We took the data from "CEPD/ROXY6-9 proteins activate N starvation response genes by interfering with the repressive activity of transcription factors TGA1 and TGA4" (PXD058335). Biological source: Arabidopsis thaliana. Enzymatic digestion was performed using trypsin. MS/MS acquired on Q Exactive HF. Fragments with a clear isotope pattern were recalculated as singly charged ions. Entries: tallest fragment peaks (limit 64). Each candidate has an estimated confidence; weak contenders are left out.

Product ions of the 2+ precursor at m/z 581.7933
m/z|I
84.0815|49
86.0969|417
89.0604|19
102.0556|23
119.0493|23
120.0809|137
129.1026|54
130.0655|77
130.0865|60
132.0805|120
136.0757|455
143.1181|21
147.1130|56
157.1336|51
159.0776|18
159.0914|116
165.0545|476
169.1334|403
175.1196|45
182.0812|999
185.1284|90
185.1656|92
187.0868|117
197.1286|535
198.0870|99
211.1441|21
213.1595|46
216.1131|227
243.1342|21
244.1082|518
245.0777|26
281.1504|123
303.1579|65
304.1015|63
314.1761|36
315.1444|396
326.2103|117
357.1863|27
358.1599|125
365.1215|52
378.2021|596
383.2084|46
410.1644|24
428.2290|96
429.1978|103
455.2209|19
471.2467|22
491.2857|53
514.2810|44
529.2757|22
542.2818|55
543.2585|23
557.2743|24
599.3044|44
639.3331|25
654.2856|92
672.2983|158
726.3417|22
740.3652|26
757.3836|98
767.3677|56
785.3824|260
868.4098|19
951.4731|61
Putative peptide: GWALEDLPVY - 99%
Modifications: none | Mass error: +1.2 ppm | Backbone bonds with an ion: 8 of 9 | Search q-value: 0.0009 | Neutral mass: 1161.572 Da | Order taken from the database: G1-W2
Annotated peaks:
86.10 Imm-L/I
102.06 Imm-E
136.08 Imm-Y
157.13 internal AL-CO
159.09 Imm-W
169.13 internal PV-CO
182.08 y1
185.13 internal AL
197.13 internal PV
211.14 internal LP
216.11 a2
243.13 internal LE
244.11 b2
245.08 internal ED
281.15 y2
315.14 b3
358.16 internal LED
378.20 y3
428.23 b4
429.20 internal ALED
471.25 internal LEDL
491.29 y4
529.28 a5
557.27 b5
654.29 b6-H2O
672.30 b6
757.38 a7
767.37 b7-H2O
785.38 b7